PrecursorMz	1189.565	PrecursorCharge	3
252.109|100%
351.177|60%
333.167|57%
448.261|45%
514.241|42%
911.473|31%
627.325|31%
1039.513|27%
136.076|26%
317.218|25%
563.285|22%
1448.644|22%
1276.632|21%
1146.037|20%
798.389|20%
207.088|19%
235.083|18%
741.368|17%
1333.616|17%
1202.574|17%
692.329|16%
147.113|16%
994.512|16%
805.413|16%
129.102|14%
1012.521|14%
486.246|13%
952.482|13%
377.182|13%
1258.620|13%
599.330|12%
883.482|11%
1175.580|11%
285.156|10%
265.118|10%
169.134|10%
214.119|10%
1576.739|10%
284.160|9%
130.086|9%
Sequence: HNVYINGITYTPVSSTNEKDMYSFLEDMGLK - 99%
Modifications: none
Theoretical neutral mass: 3565.6745 Da
Matched intensity: 97%
Cleavages seen: 22 of 30
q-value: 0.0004
Measured neutral mass: 3565.673 Da
Assigned peaks:
m/z 147.113: y1
m/z 317.218: y3
m/z 448.261: y4
m/z 563.285: y5
m/z 692.329: y6
m/z 805.413: y7
m/z 952.482: y8
m/z 1039.513: y9
m/z 1202.574: y10
m/z 1333.616: y11
m/z 1448.644: y12
m/z 1576.739: y13
m/z 1146.037: y20++
m/z 252.109: b2
m/z 351.177: b3
m/z 514.241: b4
m/z 627.325: b5
m/z 741.368: b6
m/z 798.389: b7
m/z 911.473: b8
m/z 1012.521: b9
m/z 1175.580: b10
m/z 1276.632: b11
m/z 129.102: y1-H2O
m/z 130.086: y1-NH3
m/z 235.083: b2-NH3
m/z 333.167: b3-H2O
m/z 994.512: b9-H2O
m/z 1258.620: b11-H2O
m/z 486.246: a4
m/z 599.330: a5
m/z 883.482: a8
m/z 214.119: NV internal
m/z 265.118: TY internal
m/z 284.160: PVS internal
m/z 285.156: ING internal
m/z 377.182: NVY internal
m/z 136.076: imm. Y

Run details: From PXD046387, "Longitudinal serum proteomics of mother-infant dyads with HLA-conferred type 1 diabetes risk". Organism(s): Homo sapiens. Experimental condition: material: serum; clinical group: HLA-conferred type 1 diabetes risk. Digestion protease: trypsin. Instrument used: Q Exactive HF. Fragmentation used: HCD.